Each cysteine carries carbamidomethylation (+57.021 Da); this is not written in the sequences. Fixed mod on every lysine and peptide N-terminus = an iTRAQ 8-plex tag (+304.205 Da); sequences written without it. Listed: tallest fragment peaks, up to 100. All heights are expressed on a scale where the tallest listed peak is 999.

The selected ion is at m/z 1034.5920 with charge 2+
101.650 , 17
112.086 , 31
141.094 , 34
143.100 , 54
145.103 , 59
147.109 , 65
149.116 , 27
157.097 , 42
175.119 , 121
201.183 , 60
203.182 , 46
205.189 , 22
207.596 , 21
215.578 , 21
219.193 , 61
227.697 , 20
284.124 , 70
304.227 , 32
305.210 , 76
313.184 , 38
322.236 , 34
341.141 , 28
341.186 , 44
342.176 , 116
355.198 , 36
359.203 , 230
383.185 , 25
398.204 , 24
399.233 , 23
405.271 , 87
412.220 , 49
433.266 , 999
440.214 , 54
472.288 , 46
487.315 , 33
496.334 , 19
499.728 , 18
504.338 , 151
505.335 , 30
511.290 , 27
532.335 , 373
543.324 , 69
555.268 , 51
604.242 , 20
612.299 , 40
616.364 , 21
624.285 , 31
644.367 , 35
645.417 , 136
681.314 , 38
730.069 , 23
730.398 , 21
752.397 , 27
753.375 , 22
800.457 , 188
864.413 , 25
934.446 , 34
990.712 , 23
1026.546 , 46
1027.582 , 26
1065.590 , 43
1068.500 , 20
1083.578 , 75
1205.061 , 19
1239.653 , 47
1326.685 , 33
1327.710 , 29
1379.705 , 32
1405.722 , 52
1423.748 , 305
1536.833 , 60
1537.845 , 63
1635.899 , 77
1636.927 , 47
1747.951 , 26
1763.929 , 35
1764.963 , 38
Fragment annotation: {"b1": 433.266, "b2": 532.335, "y15": 1423.748, "y3": 359.203, "y8": 800.457, "a2": 504.338, "b3": 645.417, "y1": 175.119, "y3-NH3": 342.176, "a1": 405.271, "y17": 1635.899, "tag ion": 305.210, "y11": 1083.578, "int(GPE)": 284.124, "y5": 543.324, "y16 isotope": 1537.845, "y16": 1536.833, "y15-H2O": 1405.722, "y13": 1239.653, "y10": 1026.546, "y4": 472.288, "y3-H2O": 341.186, "y11-H2O": 1065.590, "int(GV)": 157.097, "int(LPSG)": 355.198, "y6": 644.367, "y14": 1326.685, "R-NH3 immonium": 112.086, "int(GPEG)": 341.141, "int(PSGVG)": 398.204}
Proposed sequence: QVLPSGVGPEGVTAIPSR (prob. 99%)
Molecular formula: C84[13C]7H154N25[15N]O28
Calculated mass: 2067.1631 Da
Precursor mass error: +3.1 ppm
Share of listed intensity explained: 71%
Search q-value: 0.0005
Source protein: Phytase-like domain-containing protein (PHATRDRAFT_47612, B7G4A0)
Location: 383-400
Protein's organism: Phaeodactylum tricornutum
Precursor neutral mass: 2067.169 Da

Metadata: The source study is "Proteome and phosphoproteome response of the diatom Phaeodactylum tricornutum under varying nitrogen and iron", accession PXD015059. The biological material was derived from Phaeodactylum tricornutum. Recorded for this sample: material: cells. The proteins underwent trypsin digestion. Measurements were performed with LTQ Orbitrap Velos as the instrument.